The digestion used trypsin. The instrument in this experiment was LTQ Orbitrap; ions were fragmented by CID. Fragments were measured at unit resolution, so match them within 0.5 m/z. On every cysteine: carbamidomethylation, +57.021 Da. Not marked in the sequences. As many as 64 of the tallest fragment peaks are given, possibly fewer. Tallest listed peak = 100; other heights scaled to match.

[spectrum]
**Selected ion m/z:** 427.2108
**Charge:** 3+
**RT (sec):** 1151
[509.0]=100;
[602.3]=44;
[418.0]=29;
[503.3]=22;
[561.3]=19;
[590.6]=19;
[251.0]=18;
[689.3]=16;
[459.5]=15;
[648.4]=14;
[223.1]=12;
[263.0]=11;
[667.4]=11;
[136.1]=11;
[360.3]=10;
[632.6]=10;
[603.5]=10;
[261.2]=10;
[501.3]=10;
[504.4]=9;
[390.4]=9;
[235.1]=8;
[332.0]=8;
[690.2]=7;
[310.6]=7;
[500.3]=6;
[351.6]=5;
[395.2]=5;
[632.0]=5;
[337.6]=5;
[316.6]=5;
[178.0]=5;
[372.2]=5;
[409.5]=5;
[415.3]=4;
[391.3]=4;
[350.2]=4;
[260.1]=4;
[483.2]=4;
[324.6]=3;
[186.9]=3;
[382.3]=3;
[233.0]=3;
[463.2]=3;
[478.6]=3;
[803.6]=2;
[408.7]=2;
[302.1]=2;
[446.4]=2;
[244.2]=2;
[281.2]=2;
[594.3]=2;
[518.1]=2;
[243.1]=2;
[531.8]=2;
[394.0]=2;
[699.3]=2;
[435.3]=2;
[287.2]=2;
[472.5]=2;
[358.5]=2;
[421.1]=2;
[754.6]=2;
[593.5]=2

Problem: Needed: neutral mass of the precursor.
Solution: A neutral mass of 1278.611 Da follows from (m/z − 1.00728) × 3.

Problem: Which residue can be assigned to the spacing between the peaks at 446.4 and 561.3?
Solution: The gap amounts to 114.9; the matching residue is aspartate (D) at residue mass 115.0.

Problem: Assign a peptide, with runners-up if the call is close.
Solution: KEENFADEVAK [95%]

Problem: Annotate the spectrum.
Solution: 418.0: b7++, 561.3: y5, 251.0: b4++, 648.4: b5, 360.3: b6++, 632.6: y6, 501.3: b4, 390.4: y7++, 324.6: b5++, 446.4: y4

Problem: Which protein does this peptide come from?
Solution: Elongation factor Ts (tsf, A0A136WFQ3, Anaerotignum neopropionicum), residues 297 to 307.

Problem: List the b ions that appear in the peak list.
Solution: b4, b5, b6 and b7.